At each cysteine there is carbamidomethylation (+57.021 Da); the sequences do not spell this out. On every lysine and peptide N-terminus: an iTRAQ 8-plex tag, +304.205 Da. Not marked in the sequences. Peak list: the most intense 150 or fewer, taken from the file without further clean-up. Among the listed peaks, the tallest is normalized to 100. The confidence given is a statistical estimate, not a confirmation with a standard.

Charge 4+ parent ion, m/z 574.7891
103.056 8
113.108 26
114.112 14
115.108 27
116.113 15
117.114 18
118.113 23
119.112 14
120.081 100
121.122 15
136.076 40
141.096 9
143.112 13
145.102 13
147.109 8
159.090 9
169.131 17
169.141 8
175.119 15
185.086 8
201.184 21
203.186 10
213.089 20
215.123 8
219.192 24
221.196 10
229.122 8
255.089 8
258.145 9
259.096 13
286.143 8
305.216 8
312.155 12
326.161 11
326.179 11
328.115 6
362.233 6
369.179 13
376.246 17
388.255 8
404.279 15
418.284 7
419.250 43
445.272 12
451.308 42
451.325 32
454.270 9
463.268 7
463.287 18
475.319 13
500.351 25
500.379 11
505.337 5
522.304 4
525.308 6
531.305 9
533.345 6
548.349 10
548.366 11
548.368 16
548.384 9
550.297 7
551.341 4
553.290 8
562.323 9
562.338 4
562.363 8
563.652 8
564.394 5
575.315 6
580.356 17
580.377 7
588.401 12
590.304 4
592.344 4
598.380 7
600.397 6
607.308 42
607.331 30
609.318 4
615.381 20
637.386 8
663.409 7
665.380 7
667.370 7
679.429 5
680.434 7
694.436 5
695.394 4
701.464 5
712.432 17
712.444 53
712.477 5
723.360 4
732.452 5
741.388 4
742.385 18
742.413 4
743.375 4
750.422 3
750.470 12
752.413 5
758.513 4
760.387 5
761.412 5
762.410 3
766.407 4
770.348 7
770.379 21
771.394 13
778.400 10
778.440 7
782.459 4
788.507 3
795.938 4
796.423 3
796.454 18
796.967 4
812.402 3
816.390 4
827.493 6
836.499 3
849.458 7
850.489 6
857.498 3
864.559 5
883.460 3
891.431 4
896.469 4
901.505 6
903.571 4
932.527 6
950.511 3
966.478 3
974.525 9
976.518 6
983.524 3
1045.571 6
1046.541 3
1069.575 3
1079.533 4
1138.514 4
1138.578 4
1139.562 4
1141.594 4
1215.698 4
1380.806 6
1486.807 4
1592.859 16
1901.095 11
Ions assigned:
113.108 reporter
114.112 reporter
115.108 reporter
116.113 reporter
117.114 reporter
118.113 reporter
119.112 reporter
121.122 reporter
136.076 Imm-Y
175.119 y1
312.155 internal PVD
328.115 internal DPD
419.250 b1
500.351 y4
522.304 a2
550.297 b2
607.308 b3
615.381 y5
694.436 y6-H2O
695.394 y6-NH3
712.432 y6
742.385 a4
770.379 b4
974.525 y8
1045.571 y9
Candidate: NMGYPVDGLAFDPDLVIR
Conf.: very high, 99%
Could also be: none close
Backbone bonds with an ion: 10 of 17
Measured neutral mass: 2295.127 Da
Order taken from the database: P5-L9, F11-D12, L15-I17

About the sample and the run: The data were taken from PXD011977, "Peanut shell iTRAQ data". Biological source: Arachis hypogaea. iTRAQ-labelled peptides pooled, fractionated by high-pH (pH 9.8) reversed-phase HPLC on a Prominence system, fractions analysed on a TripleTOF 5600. Sample conditions: run type: fraction series; material: shell; extract: high-pH reversed-phase peptide fraction; itraq channels: mixed treatment conditions. Protein digestion was performed with trypsin. Instrument | TripleTOF 5600.